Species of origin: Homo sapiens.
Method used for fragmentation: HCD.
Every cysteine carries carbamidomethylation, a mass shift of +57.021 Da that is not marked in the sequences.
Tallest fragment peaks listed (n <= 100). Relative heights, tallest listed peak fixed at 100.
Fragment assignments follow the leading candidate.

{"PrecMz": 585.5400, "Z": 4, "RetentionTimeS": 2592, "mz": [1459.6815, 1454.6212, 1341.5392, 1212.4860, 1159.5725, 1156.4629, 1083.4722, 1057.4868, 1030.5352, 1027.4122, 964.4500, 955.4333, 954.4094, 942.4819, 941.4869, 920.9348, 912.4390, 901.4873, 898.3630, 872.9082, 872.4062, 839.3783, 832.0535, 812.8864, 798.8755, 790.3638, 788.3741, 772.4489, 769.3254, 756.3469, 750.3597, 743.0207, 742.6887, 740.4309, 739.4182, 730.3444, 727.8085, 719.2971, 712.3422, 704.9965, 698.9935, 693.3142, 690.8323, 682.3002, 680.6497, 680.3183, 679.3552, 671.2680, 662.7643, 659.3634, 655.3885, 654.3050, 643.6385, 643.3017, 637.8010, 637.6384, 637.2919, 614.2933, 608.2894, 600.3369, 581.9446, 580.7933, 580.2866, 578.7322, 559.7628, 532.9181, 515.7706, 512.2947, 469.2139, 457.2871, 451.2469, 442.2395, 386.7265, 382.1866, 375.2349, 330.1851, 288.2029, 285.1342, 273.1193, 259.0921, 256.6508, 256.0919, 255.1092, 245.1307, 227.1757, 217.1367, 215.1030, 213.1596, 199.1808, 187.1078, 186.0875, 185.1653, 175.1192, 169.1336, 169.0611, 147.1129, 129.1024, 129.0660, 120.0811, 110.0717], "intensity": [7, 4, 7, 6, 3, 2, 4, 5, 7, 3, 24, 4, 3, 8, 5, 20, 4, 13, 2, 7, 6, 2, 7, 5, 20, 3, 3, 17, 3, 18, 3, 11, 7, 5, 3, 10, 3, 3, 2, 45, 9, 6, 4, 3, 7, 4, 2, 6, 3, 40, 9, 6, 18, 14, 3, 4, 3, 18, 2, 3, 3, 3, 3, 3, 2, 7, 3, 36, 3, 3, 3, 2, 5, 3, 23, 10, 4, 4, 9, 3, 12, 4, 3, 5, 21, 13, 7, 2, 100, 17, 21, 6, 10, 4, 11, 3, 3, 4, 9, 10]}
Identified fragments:
- immonium H, 110.07
- immonium F, 120.08
- y(1), 175.12
- GQ internal, 186.09
- a(2), 199.18
- b(2), 227.18
- PF internal, 245.13
- GQS-H2O internal, 255.11
- y(4)(2+), 256.65
- EE internal, 259.09
- GQS internal, 273.12
- FH internal, 285.13
- y(2), 288.20
- y(5)(2+), 330.19
- y(3), 375.23
- PFH internal, 382.19
- y(6)(2+), 386.73
- y(7)-H2O(2+), 442.24
- y(7)(2+), 451.25
- y(4), 512.29
- y(8)(2+), 515.77
- y(13)(3+), 532.92
- y(9)(2+), 580.29
- y(9)(2+)+i, 580.79
- y(14)(3+), 581.94
- y(15)(3+), 614.29
- y(10)(2+), 637.80
- y(16)(3+), 643.30
- y(16)(3+)+i, 643.64
- y(5), 659.36
- y(11)-NH3(2+), 693.31
- y(18)(3+), 705.00
- y(12)(2+), 730.34
- y(19)(3+), 742.69
- y(19)(3+)+i, 743.02
- y(6), 772.45
- y(13)-NH3(2+), 790.36
- y(13)(2+), 798.88
- y(14)(2+), 872.41
- y(14)(2+)+i, 872.91
- y(7), 901.49
- y(15)(2+), 920.93
- y(16)(2+), 964.45
- y(8), 1030.54
- y(9), 1159.57
- y(12), 1459.68
Matches:
#1 LIGQSPFHGQDEEELFHSIR (prob. 0.99)
Modifications: none
Formula: C104H155N29O33
Monoisotopic mass: 2338.1342 Da
Matched intensity: 70%
Cleavages seen: 17 of 19
Source protein: Protein kinase C theta type (PRKCQ, Q04759)
Taxon: Homo sapiens
Observed mass: 2338.131 Da